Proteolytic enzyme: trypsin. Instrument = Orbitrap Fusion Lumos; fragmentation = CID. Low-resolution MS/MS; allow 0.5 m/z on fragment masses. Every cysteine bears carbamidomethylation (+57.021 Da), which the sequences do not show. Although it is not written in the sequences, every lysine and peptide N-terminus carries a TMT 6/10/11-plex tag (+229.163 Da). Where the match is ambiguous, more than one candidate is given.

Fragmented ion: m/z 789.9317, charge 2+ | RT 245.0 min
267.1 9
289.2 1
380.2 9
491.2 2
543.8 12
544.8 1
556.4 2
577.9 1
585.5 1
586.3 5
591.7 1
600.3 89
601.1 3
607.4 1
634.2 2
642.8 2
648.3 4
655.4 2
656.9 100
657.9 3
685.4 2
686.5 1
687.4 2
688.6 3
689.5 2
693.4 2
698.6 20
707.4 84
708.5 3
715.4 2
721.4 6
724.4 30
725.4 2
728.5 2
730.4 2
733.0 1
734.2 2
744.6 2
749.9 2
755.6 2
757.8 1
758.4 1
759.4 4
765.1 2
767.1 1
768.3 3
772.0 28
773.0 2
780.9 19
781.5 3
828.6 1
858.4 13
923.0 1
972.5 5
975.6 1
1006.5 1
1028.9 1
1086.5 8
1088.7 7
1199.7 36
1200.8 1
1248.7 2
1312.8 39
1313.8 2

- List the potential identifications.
  TLEDAVNNIITF, 99%

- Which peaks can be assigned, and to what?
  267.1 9 y2
289.2 1 none
380.2 9 y3
491.2 2 none
543.8 12 none
544.8 1 none
556.4 2 none
577.9 1 none
585.5 1 none
586.3 5 none
591.7 1 none
600.3 89 none
601.1 3 none
607.4 1 y5
634.2 2 none
642.8 2 none
648.3 4 none
655.4 2 none
656.9 100 none
657.9 3 none
685.4 2 none
686.5 1 none
687.4 2 none
688.6 3 none
689.5 2 none
693.4 2 none
698.6 20 none
707.4 84 none
708.5 3 none
715.4 2 none
721.4 6 y6
724.4 30 none
725.4 2 none
728.5 2 none
730.4 2 none
733.0 1 none
734.2 2 none
744.6 2 none
749.9 2 none
755.6 2 none
757.8 1 none
758.4 1 none
759.4 4 b5
765.1 2 none
767.1 1 none
768.3 3 none
772.0 28 none
773.0 2 none
780.9 19 precursor-H2O 2+
781.5 3 none
828.6 1 none
858.4 13 b6
923.0 1 none
972.5 5 b7
975.6 1 none
1006.5 1 none
1028.9 1 none
1086.5 8 b8
1088.7 7 none
1199.7 36 b9
1200.8 1 b9 M+1
1248.7 2 none
1312.8 39 b10
1313.8 2 b10 M+1

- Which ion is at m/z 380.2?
  The signal at m/z 380.2 corresponds to y3, namely the last 3 residues (ITF), charge 1+.